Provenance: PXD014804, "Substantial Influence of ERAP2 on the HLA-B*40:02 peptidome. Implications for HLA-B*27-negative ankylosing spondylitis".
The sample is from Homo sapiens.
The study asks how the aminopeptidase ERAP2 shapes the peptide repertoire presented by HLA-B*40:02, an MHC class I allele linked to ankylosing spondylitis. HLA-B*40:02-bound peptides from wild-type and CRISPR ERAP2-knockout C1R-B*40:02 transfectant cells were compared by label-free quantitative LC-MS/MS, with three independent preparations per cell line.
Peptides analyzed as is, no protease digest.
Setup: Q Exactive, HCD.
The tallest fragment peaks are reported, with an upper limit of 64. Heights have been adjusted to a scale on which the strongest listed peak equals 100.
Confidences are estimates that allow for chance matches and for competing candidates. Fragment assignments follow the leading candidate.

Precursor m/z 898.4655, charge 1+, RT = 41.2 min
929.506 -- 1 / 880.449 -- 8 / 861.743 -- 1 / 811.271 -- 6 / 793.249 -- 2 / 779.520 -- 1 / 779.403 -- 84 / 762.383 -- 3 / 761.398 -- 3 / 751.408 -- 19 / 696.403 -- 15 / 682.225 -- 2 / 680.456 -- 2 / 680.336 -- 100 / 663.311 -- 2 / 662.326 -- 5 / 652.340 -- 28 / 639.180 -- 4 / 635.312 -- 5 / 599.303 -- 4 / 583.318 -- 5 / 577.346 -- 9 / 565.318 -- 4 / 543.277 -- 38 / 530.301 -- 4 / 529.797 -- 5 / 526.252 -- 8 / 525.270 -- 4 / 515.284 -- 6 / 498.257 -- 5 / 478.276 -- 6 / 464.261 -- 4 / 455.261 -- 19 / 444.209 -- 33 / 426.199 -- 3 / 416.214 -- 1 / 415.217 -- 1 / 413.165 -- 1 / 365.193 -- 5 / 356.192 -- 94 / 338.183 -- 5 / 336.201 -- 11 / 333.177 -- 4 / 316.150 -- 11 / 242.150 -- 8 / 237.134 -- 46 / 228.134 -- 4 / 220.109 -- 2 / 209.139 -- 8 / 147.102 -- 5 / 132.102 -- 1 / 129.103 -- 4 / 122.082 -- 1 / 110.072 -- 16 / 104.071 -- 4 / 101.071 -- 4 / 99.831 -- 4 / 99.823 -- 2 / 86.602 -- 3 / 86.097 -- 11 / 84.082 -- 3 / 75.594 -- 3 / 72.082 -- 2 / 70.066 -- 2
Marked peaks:
72.08	immonium V
86.10	immonium L/I
101.07	immonium Q
110.07	immonium H
209.14	int VH-CO
228.13	int QV
237.13	int VH
242.15	int IQ
316.15	b3
336.20	int VHV
338.18	y3-H2O
356.19	y3
365.19	int QVH
416.21	a4
426.20	b4-H2O
444.21	b4
455.26	y4
464.26	int QVHV
478.28	int IQVH
515.28	a5
525.27	b5-H2O
526.25	b5-NH3
543.28	b5
583.32	y5
652.34	a6
662.33	b6-H2O
663.31	b6-NH3
680.34	b6
696.40	y6
751.41	a7
761.40	b7-H2O
762.38	b7-NH3
779.40	b7
880.45	precursor-H2O
Proposed peptide: SDIQVHVT (0.99)
Precursor mass error: +2.9 ppm; Matched intensity: 87%; Bond coverage: 6 of 7; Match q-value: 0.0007; Source protein: Zinc finger C3HC-type protein 1 (ZC3HC1, Q86WB0); Observed mass: 897.458 Da; Order not fixed by the main ion series: S1-D2